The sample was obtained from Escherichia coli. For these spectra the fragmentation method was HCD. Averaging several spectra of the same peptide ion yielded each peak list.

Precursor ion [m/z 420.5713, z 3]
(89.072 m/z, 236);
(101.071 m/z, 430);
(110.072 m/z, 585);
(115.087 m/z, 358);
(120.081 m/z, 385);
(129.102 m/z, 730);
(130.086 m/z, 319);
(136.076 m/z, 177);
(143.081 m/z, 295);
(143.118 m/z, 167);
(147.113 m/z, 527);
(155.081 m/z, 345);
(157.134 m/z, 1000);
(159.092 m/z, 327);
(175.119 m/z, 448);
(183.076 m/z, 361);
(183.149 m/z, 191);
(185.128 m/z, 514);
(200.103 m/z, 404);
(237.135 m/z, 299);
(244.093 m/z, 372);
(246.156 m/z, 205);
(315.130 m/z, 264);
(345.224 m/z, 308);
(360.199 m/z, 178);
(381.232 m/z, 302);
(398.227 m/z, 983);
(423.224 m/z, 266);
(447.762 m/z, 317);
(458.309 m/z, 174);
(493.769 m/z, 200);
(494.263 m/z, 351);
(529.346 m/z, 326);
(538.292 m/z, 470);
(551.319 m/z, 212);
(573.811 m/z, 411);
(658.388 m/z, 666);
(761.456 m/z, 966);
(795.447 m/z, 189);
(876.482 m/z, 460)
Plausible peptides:
- LAAQDPLKFEK: near certain, 99%
Modified residues: none
Theoretical neutral mass: 1258.6921 Da
Protein match: Inner membrane protein YedI (yedI, P46125)
Position in protein: 131-141
Ion assignments: a2 at 157.134, y6 at 761.456, y1-H2O at 129.102, y1 at 147.113, b2 at 185.128, y9^2 at 538.292, y7 at 876.482, immonium Q at 101.071, y10^2 at 573.811, internal-AQ at 200.103, immonium F at 120.081, internal-QD at 244.093, internal-AA-CO at 115.087, y8-NH3^2 at 494.263, y1-NH3 at 130.086, y6^2 at 381.232, internal-AA at 143.081, y3 at 423.224, internal-AQD at 315.130, y4 at 551.319, y8-H2O^2 at 493.769